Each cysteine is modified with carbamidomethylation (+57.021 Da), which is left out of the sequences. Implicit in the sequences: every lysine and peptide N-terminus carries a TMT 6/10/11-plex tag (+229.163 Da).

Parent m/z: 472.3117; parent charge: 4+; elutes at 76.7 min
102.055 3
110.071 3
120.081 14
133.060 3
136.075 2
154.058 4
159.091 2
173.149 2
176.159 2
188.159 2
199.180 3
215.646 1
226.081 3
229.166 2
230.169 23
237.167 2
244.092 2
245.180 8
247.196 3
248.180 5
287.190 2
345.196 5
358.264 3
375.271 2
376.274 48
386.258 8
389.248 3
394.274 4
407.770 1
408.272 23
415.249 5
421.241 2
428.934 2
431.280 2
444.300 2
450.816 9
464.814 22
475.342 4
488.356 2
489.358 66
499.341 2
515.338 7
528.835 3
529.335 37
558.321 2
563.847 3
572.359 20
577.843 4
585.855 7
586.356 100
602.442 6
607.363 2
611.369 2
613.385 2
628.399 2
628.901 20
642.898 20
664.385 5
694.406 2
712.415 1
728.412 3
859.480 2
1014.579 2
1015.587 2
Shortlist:
1. DIKLENLIIK (0.99)
Modifications: only the fixed ones; Elemental formula: C79[13C]12H159N16[15N]3O22; Intensity explained: 67%; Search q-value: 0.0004; Protein match: Protein THEMIS (Themis, Q8BGW0); Residues: 123-132
Matched peaks: 102.055 [immonium E], 226.081 [int EN-H2O], 230.169 [cleaved tag], 244.092 [int EN], 245.180 [y2 2+], 345.196 [b1], 358.264 [y4 2+], 376.274 [y1], 408.272 [b3 2+], 464.814 [b4 2+], 489.358 [y2], 529.335 [b5 2+], 577.843 [b6-NH3 2+], 586.356 [b6 2+], 602.442 [y3], 642.898 [b7 2+]

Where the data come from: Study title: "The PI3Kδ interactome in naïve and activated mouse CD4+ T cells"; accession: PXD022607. Biological source: Mus musculus. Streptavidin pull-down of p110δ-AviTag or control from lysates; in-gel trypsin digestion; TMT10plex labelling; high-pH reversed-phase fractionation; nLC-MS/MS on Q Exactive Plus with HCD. Recorded for this sample: material: CD4+ T cell blasts; extract: streptavidin affinity purification; mixed: p110δ-AviTag vs control pull-down, unstimulated vs TCR-stimulated. The proteins underwent trypsin digestion. Instrument and fragmentation method: Q Exactive Plus, HCD.